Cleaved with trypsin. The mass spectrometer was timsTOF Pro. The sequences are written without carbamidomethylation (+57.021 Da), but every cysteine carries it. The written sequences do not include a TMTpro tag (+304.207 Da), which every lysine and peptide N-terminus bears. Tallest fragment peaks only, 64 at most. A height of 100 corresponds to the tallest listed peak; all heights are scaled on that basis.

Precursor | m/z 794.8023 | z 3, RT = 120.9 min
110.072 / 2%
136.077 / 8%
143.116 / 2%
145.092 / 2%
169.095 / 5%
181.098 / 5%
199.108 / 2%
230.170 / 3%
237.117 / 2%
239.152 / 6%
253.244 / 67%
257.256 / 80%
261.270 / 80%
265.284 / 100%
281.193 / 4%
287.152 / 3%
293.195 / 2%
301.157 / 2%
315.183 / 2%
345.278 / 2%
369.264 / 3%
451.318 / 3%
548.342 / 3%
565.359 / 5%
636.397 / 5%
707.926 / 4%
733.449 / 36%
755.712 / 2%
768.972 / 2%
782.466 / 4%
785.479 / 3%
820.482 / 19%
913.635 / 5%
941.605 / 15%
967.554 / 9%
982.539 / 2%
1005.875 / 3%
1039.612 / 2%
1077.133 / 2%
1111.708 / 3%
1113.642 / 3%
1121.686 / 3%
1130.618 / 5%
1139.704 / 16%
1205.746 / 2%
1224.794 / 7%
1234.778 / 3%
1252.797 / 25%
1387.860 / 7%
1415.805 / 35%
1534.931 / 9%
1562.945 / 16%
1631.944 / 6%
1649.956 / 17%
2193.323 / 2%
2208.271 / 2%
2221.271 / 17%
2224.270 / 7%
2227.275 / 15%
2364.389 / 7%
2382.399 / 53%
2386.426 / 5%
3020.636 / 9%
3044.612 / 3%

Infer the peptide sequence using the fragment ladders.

Precursor record: m/z 794.8023 | charge 3+ | neutral mass 2381.385 Da.

In the y series, reading runs from the C-terminus and begins at water plus a proton (19.018):
y1 451.318: +432.300 = K(+304.21)
y2 565.359: +114.041 = N
y3 636.397: +71.038 = A
y4 733.449: +97.052 = P
y5 820.482: +87.033 = S
y6 967.554: +147.072 = F
y7 1130.618: +163.064 = Y
MH+ exceeds the last y ion by 1251.77, corresponding to a gap, not read here

For the b series, read from the N-terminus and start from a proton (1.007):
b? 941.605: +940.598 = a gap, not read here
b? 1139.704: +198.099 = a gap, perhaps P + T
b? 1252.797: +113.093 = L/I
b? 1562.945: +310.148 = a gap, perhaps F + Y

Putting the steps together: [gap 940.598][gap 198.099]LYFSPANK. This is not a full sequence. Leu and Ile weigh the same, so both are written L.

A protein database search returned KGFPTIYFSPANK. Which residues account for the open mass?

940.598 Da is [TMTpro]-K[TMTpro]GF, whose residues add up to 940.599.
198.099 Da is PT, whose residues add up to 198.100.
The peptide's calculated mass is 2381.393 Da.

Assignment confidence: 99%
Assigned peaks:
- Y immonium, 136.077
- b1++, 369.264
- y1, 451.318
- y2-NH3, 548.342
- y2, 565.359
- y3, 636.397
- y4, 733.449
- y5, 820.482
- b3, 941.605
- y6, 967.554
- a5, 1111.708
- b5-H2O, 1121.686
- y7, 1130.618
- b5, 1139.704
- a6, 1224.794
- b6-H2O, 1234.778
- b6, 1252.797
- a8, 1534.931
- b8, 1562.945
- b9-H2O, 1631.944
- b9, 1649.956
- prec, 2382.399